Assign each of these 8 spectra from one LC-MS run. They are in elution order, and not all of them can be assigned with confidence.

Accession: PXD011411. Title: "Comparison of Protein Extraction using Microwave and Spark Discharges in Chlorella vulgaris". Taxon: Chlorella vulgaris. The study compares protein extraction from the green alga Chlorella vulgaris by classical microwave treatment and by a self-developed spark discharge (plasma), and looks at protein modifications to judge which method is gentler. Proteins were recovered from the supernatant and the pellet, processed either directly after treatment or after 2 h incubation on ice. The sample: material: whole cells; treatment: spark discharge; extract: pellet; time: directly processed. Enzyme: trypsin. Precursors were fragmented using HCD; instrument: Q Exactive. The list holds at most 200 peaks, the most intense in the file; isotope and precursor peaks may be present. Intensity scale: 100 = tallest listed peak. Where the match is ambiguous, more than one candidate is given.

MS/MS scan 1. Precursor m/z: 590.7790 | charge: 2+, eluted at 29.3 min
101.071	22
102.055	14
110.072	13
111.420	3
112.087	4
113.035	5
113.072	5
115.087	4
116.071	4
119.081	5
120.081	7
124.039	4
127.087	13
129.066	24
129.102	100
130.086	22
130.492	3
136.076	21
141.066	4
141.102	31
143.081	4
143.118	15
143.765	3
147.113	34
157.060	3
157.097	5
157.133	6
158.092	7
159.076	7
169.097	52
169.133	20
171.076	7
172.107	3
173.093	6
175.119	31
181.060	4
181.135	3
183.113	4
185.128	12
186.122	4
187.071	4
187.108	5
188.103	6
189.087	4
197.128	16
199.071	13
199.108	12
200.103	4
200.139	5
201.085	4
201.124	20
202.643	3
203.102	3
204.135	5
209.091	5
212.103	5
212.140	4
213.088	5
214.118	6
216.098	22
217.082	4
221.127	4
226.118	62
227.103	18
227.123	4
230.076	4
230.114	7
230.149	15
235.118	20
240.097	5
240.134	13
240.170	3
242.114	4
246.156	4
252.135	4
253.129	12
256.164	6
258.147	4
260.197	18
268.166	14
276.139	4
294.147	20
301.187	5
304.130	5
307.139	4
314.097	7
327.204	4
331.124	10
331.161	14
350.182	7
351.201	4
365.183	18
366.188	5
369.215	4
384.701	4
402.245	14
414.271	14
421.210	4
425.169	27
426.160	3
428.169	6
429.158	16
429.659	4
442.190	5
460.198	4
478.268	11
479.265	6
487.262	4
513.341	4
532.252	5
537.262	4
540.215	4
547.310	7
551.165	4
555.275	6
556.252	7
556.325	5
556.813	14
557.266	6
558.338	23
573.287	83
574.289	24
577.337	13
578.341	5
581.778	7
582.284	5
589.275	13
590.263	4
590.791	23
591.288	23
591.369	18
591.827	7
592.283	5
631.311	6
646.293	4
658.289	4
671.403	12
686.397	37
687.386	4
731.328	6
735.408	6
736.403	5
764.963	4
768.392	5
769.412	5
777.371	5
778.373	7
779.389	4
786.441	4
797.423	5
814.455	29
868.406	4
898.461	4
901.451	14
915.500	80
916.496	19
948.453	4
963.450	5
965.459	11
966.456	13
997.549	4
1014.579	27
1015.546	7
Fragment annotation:
| m/z | ion |
|---|---|
| 147.113 | y1 |
| 294.147 | y2 |
| 365.183 | y3 |
| 478.268 | y4 |
| 577.337 | y5 |
| 735.408 | y7 |
| 965.459 | y9 |
| 216.098 | b2 |
| 331.124 | b3 |
| 129.102 | y1-H2O |
| 130.086 | y1-NH3 |
| 230.149 | y2-CH4SO |
| 276.139 | y2-H2O |
| 301.187 | y3-CH4SO |
| 414.271 | y4-CH4SO |
| 513.341 | y5-CH4SO |
| 671.403 | y7-CH4SO |
| 199.071 | b2-NH3 |
| 314.097 | b3-NH3 |
| 188.103 | a2 |
| 581.778 | precursor-H2O(2+) |
| 366.188 | y3 M+1 |
| 578.341 | y5 M+1 |
| 582.284 | precursor-H2O(2+) M+1 |
| 966.456 | y9 M+1 |
Proposed sequence: TNDDGTVLAM[Oxidation]K, 90%
Elemental formula: C47H81N13O20S | Intensity explained: 21% | Source protein: Glutamine synthetase (D9Q98_006141, A0A9D4Z125) | Neutral mass: 1179.543 Da

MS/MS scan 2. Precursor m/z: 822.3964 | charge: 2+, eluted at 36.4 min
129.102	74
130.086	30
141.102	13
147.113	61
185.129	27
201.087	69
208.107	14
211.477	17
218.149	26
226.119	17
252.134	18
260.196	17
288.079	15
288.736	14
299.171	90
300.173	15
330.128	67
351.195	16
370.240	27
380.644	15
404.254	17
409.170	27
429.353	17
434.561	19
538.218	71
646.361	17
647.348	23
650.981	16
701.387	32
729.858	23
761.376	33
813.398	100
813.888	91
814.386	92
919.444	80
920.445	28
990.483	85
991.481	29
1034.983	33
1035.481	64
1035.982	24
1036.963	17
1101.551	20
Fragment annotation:
| m/z | ion |
|---|---|
| 147.113 | y1 |
| 218.149 | y2 |
| 646.361 | y8 |
| 761.376 | y9 |
| 919.444 | y11 |
| 990.483 | y12 |
| 226.119 | b2 |
| 129.102 | y1-H2O |
| 130.086 | y1-NH3 |
| 208.107 | b2-H2O |
| 409.170 | b4-NH3 |
| 538.218 | b5-NH3 |
| 813.398 | precursor-H2O(2+) |
| 813.888 | precursor-NH3(2+) |
| 201.087 | internal AE |
| 330.128 | internal AEE |
| 814.386 | precursor-NH3(2+) M+1 |
| 920.445 | y11 M+1 |
| 991.481 | y12 M+1 |
Proposed sequence: QPAEEVAGTN[Deamidated]GSAAAAAK, 85%
Elemental formula: C67H110N20O28 | Intensity explained: 63% | Source protein: vesicle-fusing ATPase (D9Q98_007513, A0A9D4TM76) | Neutral mass: 1642.778 Da

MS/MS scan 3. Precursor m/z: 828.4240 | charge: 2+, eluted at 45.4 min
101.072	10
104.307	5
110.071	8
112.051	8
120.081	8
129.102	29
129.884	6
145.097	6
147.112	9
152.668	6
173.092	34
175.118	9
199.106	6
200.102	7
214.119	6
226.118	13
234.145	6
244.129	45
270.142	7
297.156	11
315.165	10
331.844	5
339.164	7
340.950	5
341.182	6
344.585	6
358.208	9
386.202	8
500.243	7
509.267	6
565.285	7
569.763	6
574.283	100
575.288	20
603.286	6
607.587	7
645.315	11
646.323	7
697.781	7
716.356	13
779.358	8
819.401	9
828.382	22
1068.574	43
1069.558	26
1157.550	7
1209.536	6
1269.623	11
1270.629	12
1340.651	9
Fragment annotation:
| m/z | ion |
|---|---|
| 147.112 | y1 |
| 234.145 | y2 |
| 574.283 | y5 |
| 645.315 | y6 |
| 716.356 | y7 |
| 1068.574 | y11 |
| 1269.623 | y14 |
| 173.092 | b2 |
| 244.129 | b3 |
| 315.165 | b4 |
| 386.202 | b5 |
| 500.243 | b7 |
| 129.102 | y1-H2O |
| 226.118 | b3-H2O |
| 297.156 | b4-H2O |
| 145.097 | a2 |
| 358.208 | a5 |
| 819.401 | precursor-NH3(2+) |
| 200.102 | internal AAG |
| 214.119 | internal AAA |
| 101.072 | Imm-Q |
| 575.288 | y5 M+1 |
| 646.323 | y6 M+1 |
| 1270.629 | y14 M+1 |
Proposed sequence: TAAAAGGSPLAAAAPQDSK as its M+1 isotope, 99%
Elemental formula: C69H115N21O26 | Intensity explained: 68% | Source protein: RNA helicase (D9Q98_008172, A0A9D4TG32) | Neutral mass: 1654.833 Da (M+1 peak)

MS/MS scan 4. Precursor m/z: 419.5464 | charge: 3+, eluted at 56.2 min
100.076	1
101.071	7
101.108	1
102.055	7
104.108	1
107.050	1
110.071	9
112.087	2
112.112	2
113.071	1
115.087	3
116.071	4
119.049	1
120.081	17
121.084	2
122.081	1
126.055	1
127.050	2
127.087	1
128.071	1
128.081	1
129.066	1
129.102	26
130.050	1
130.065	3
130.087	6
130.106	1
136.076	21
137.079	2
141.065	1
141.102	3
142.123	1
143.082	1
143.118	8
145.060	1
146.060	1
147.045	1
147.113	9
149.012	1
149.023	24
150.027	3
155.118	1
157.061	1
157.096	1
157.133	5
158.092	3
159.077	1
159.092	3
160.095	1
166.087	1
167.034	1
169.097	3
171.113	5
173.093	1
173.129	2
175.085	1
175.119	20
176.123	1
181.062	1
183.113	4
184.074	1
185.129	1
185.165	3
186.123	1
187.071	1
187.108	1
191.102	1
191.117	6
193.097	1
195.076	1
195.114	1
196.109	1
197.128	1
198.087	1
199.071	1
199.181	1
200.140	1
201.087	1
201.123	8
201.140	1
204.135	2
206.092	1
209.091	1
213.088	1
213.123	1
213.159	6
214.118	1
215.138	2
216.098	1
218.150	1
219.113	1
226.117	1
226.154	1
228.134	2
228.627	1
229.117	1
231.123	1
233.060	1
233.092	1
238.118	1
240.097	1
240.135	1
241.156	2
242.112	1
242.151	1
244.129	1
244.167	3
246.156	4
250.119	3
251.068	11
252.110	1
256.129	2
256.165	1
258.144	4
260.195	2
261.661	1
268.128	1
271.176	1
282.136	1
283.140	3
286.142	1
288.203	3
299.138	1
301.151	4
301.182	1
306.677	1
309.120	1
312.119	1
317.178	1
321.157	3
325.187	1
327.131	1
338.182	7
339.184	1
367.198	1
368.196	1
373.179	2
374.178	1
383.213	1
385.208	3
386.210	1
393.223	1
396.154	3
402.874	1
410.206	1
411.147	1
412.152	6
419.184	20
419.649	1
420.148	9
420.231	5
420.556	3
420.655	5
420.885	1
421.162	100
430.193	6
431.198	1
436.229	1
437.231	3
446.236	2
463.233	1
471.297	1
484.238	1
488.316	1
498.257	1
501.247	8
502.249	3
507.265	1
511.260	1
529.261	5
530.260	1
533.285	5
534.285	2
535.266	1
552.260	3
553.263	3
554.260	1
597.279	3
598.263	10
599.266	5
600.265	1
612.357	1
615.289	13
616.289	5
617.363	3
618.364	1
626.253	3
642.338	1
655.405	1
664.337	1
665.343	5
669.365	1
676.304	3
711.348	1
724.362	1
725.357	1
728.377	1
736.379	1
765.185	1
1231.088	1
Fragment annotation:
| m/z | ion |
|---|---|
| 175.119 | y1 |
| 338.182 | y2 |
| 501.247 | y3 |
| 615.289 | y4 |
| 728.377 | y5 |
| 301.151 | b2 |
| 430.193 | b3 |
| 529.261 | b4 |
| 158.092 | y1-NH3 |
| 321.157 | y2-NH3 |
| 597.279 | y4-H2O |
| 598.263 | y4-NH3 |
| 711.348 | y5-NH3 |
| 283.140 | b2-H2O |
| 256.129 | b4-H2O(2+) |
| 145.060 | a1 |
| 554.260 | internal LNYY |
| 101.108 | Imm-K |
| 102.055 | Imm-E |
| 112.087 | Imm-R-NH3 |
| 136.076 | Imm-Y |
| 137.079 | Imm-Y M+1 |
| 176.123 | y1 M+1 |
| 339.184 | y2 M+1 |
| 431.198 | b3 M+1 |
| 502.249 | y3 M+1 |
| 530.260 | b4 M+1 |
| 599.266 | y4-NH3 M+1 |
| 600.265 | y4-NH3 M+2 |
| 616.289 | y4 M+1 |
Proposed sequence: [Carbamidomethyl]-DKEVLNYYR, 70%
Neutral mass: 1255.617 Da

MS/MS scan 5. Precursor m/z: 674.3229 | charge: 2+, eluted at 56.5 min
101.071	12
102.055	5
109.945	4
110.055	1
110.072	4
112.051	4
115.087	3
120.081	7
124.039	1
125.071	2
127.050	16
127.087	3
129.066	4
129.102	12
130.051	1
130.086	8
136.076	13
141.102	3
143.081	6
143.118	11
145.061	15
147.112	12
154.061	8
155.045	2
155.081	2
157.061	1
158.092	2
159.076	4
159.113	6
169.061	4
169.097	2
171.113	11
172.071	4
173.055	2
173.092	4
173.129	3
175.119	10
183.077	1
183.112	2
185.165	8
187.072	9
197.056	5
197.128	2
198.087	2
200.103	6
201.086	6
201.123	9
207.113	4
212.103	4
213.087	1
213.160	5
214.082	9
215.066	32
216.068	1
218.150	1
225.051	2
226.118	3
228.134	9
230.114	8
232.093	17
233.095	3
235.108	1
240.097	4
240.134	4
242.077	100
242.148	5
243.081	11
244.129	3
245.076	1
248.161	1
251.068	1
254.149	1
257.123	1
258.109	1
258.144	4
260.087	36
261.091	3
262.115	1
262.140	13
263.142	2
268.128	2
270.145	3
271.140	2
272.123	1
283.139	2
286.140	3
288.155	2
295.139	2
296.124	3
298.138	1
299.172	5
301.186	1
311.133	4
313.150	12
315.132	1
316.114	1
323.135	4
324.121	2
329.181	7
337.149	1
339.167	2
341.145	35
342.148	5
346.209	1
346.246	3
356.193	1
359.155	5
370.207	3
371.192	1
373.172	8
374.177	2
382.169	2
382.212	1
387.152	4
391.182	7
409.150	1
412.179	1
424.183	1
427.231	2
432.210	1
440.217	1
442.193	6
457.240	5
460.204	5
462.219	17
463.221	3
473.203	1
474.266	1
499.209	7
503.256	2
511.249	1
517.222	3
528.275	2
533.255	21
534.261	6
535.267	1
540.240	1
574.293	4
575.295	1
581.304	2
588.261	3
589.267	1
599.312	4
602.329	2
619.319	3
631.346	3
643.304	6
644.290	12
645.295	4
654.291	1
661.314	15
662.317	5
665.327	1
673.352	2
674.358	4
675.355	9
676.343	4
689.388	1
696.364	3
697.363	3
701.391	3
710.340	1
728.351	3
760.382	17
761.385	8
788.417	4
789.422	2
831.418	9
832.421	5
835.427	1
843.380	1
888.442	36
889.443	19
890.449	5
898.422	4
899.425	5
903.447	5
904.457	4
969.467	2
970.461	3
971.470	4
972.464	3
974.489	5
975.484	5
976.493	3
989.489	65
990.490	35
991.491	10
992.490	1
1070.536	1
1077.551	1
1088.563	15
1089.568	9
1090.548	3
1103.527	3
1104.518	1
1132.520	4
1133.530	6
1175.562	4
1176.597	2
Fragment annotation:
| m/z | ion |
|---|---|
| 147.112 | y1 |
| 262.140 | y2 |
| 391.182 | y3 |
| 462.219 | y4 |
| 533.255 | y5 |
| 661.314 | y6 |
| 760.382 | y7 |
| 831.418 | y8 |
| 888.442 | y9 |
| 989.489 | y10 |
| 1088.563 | y11 |
| 173.055 | b1 |
| 260.087 | b2 |
| 359.155 | b3 |
| 460.204 | b4 |
| 517.222 | b5 |
| 588.261 | b6 |
| 129.102 | y1-H2O |
| 130.086 | y1-NH3 |
| 244.129 | y2-H2O |
| 373.172 | y3-H2O |
| 643.304 | y6-H2O |
| 644.290 | y6-NH3 |
| 971.470 | y10-H2O |
| 1070.536 | y11-H2O |
| 242.077 | b2-H2O |
| 341.145 | b3-H2O |
| 442.193 | b4-H2O |
| 499.209 | b5-H2O |
| 145.061 | a1 |
| 232.093 | a2 |
| 432.210 | a4 |
| 115.087 | internal AA-CO |
| 129.066 | internal GA |
| 143.081 | internal AA |
| 143.118 | internal AV-CO |
| 159.076 | internal TG |
| 171.113 | internal AV |
| 173.092 | internal AE-CO |
| 173.129 | internal VT-CO |
| 183.077 | internal AE-H2O |
| 183.112 | internal VT-H2O |
| 200.103 | internal QA |
| 201.086 | internal AE |
| 201.123 | internal VT |
| 212.103 | internal TGA-H2O |
| 228.134 | internal VQ |
| 230.114 | internal TGA |
| 240.134 | internal VTG-H2O |
| 245.076 | internal ED |
| 258.144 | internal VTG |
| 270.145 | internal SVT-H2O |
| 271.140 | internal QAA |
| 272.123 | internal AAE |
| 288.155 | internal SVT |
| 299.172 | internal AVQ |
| 316.114 | internal AED |
| 329.181 | internal VTGA |
| 356.193 | internal GAVQ |
| 370.207 | internal AVQA |
| 387.152 | internal AAED |
| 101.071 | Imm-Q |
| 102.055 | Imm-E |
| 233.095 | a2 M+1 |
| 243.081 | b2-H2O M+1 |
| 261.091 | b2 M+1 |
| 263.142 | y2 M+1 |
| 342.148 | b3-H2O M+1 |
| 374.177 | y3-H2O M+1 |
| 463.221 | y4 M+1 |
| 534.261 | y5 M+1 |
| 535.267 | y5 M+2 |
| 589.267 | b6 M+1 |
| 645.295 | y6-NH3 M+1 |
| 662.317 | y6 M+1 |
| 761.385 | y7 M+1 |
| 832.421 | y8 M+1 |
| 889.443 | y9 M+1 |
| 890.449 | y9 M+2 |
| 990.490 | y10 M+1 |
| 991.491 | y10 M+2 |
| 992.490 | y10 M+3 |
| 1089.568 | y11 M+1 |
Proposed sequence: [Carbamidomethyl]-DSVTGAVQAAEDK, 70%
Neutral mass: 1346.631 Da

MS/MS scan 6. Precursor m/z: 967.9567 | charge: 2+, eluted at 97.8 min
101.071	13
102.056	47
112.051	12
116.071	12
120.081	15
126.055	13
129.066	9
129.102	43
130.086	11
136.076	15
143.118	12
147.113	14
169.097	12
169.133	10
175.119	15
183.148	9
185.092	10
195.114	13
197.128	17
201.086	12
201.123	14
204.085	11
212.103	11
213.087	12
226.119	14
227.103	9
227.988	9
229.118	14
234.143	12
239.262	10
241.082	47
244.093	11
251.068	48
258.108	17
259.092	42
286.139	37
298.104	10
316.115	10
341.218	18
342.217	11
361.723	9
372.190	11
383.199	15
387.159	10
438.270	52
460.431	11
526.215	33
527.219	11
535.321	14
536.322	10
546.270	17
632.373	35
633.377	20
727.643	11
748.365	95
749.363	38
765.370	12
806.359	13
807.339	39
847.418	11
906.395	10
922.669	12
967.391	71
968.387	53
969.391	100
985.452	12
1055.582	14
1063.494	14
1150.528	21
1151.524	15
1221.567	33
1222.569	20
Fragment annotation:
| m/z | ion |
|---|---|
| 147.113 | y1 |
| 234.143 | y2 |
| 748.365 | y6 |
| 847.418 | y7 |
| 1063.494 | y9 |
| 1150.528 | y10 |
| 1221.567 | y11 |
| 259.092 | b2 |
| 316.115 | b3 |
| 129.102 | y1-H2O |
| 130.086 | y1-NH3 |
| 546.270 | y4-H2O |
| 241.082 | b2-H2O |
| 298.104 | b3-H2O |
| 526.215 | b5-H2O |
| 102.056 | a1 |
| 286.139 | internal GLD |
| 101.071 | Imm-Q |
| 527.219 | b5-H2O M+1 |
| 749.363 | y6 M+1 |
| 1151.524 | y10 M+1 |
| 1222.569 | y11 M+1 |
Proposed sequence: EEGLDAVASTDVPSW[Oxidation]QSK, 70%
Neutral mass: 1933.899 Da

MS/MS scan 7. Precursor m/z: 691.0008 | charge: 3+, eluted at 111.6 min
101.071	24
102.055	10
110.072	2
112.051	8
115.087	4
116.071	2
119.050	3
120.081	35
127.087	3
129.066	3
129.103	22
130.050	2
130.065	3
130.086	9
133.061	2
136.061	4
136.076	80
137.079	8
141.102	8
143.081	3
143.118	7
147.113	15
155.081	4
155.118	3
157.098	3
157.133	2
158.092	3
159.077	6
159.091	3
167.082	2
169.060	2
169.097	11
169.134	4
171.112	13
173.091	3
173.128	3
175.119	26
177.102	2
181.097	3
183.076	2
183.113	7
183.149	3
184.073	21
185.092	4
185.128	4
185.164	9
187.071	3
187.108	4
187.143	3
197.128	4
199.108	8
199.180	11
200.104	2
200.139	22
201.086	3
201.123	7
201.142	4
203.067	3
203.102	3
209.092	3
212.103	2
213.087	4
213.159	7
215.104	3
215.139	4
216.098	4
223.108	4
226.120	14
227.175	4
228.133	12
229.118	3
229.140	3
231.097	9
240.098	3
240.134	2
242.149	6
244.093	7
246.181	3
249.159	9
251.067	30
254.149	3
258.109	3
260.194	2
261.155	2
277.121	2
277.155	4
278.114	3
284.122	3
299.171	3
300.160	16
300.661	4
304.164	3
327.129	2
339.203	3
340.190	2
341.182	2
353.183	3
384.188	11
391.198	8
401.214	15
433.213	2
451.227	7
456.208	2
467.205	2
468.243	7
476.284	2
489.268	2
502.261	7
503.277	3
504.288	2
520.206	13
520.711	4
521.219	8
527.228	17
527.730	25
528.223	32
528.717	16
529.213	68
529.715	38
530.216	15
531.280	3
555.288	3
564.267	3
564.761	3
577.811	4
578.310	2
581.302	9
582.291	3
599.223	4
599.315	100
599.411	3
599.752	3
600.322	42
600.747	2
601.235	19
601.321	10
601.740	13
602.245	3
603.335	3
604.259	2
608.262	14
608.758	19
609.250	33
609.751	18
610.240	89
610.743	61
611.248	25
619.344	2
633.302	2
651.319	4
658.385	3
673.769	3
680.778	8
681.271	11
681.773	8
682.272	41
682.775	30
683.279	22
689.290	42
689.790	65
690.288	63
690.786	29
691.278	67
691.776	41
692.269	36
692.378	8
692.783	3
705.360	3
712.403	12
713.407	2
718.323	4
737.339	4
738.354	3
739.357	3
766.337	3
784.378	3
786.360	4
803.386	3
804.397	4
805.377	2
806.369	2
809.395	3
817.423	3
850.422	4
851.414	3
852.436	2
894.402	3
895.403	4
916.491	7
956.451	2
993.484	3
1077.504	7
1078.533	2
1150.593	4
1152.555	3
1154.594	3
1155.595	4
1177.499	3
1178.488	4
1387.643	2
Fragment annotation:
| m/z | ion |
|---|---|
| 175.119 | y1 |
| 304.164 | y2 |
| 401.214 | y3 |
| 502.261 | y4 |
| 599.315 | y5 |
| 300.160 | y5(2+) |
| 712.403 | y6 |
| 277.155 | b2 |
| 391.198 | b3 |
| 504.288 | b4 |
| 651.319 | b5 |
| 766.337 | b6 |
| 894.402 | b7 |
| 158.092 | y1-NH3 |
| 384.188 | y3-NH3 |
| 581.302 | y5-H2O |
| 582.291 | y5-NH3 |
| 633.302 | b5-H2O |
| 249.159 | a2 |
| 476.284 | a4 |
| 738.354 | a6 |
| 101.071 | Imm-Q |
| 102.055 | Imm-E |
| 136.076 | Imm-Y |
| 137.079 | Imm-Y M+1 |
| 300.661 | y5(2+) M+1 |
| 600.322 | y5 M+1 |
| 601.321 | y5 M+2 |
| 713.407 | y6 M+1 |
| 739.357 | a6 M+1 |
| 895.403 | b7 M+1 |
Proposed sequence: IYNLM[Oxidation]DQVDSYIPTPER as its M+1 isotope, 99%
Elemental formula: C91H140N22O31S | Intensity explained: 21% | Source protein: Elongation factor Tu, chloroplastic (tufA, P56292) | Neutral mass: 2069.981 Da (M+1 peak)

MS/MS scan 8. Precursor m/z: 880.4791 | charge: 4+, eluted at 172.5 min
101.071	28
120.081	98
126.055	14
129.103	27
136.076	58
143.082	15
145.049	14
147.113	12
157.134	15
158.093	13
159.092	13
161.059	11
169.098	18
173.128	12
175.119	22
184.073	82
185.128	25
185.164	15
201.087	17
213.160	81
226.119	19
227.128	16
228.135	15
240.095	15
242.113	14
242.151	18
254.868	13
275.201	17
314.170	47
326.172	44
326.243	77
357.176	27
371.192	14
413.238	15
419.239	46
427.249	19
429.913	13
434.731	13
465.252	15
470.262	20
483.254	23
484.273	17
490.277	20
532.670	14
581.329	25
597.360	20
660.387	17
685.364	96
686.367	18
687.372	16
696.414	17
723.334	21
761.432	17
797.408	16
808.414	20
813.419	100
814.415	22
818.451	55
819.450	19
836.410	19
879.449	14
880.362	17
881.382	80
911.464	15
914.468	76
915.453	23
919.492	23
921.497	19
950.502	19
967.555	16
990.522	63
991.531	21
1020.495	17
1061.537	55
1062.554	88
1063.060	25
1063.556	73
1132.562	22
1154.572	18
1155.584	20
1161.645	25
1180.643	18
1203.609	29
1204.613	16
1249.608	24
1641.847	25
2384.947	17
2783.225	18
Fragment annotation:
| m/z | ion |
|---|---|
| 175.119 | y1 |
| 685.364 | y6 |
| 813.419 | y8 |
| 914.468 | y9 |
| 1061.537 | y10 |
| 1132.562 | y11 |
| 1203.609 | y12 |
| 1641.847 | y16 |
| 1062.554 | y21(2+) |
| 185.128 | b2 |
| 314.170 | b3 |
| 427.249 | b4 |
| 597.360 | b6 |
| 158.093 | y1-NH3 |
| 157.134 | a2 |
| 226.119 | internal APG |
| 242.113 | internal PGS |
| 242.151 | internal AVA |
| 326.172 | internal PLD |
| 371.192 | internal AVAE |
| 413.238 | internal AEIV |
| 483.254 | internal PGSIQ |
| 581.329 | internal PLDLAA |
| 101.071 | Imm-Q |
| 120.081 | Imm-F |
| 686.367 | y6 M+1 |
| 687.372 | y6 M+2 |
| 814.415 | y8 M+1 |
| 1063.060 | y21(2+) M+1 |
| 1063.556 | y21(2+) M+2 |
| 1204.613 | y12 M+1 |
Proposed sequence: LAEIVAVAEAVQGAAPGSIQPLDLAAFTGAPEGVQR as its M+2 isotope, 90%
Elemental formula: C156H254N42O50 | Intensity explained: 44% | Source protein: 5-methyltetrahydropteroyltriglutamate--homocysteine S-methyltransferase (D9Q98_006405, A0A9D4TK58) | Neutral mass: 3517.887 Da (M+2 peak)